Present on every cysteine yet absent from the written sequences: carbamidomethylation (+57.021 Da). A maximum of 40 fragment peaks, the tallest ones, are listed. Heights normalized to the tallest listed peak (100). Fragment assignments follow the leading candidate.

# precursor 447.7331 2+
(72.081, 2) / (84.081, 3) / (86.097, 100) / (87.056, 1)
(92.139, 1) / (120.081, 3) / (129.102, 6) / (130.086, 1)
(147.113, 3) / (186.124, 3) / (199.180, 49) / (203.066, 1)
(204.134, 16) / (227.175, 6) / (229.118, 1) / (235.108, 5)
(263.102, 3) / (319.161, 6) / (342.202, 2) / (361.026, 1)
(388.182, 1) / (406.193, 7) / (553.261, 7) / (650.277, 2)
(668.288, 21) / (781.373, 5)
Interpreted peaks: 84.081 (immonium K-17); 86.097 (immonium L/I); 120.081 (immonium F); 129.102 (y1-18); 130.086 (y1-17); 147.113 (y1); 186.124 (y2-18); 199.180 (a2); 203.066 (int. SD); 204.134 (y2); 227.175 (b2); 229.118 (int. ID); 235.108 (int. FS); 263.102 (int. DF); 319.161 (y3); 342.202 (b3); 388.182 (y4-18); 406.193 (y4); 553.261 (y5); 650.277 (y6-18); 668.288 (y6); 781.373 (y7)
Plausible peptides:
* LIDFSDGK - almost certain
PTMs: none | Elemental formula: C40H63N9O14 | Calculated mass: 893.4494 Da | Share of listed intensity explained: 98% | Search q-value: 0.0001 | Organism: Thermoclostridium stercorarium

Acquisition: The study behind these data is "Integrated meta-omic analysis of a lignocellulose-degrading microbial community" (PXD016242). Protease used: trypsin. Recorded with HCD fragmentation (instrument: Q Exactive).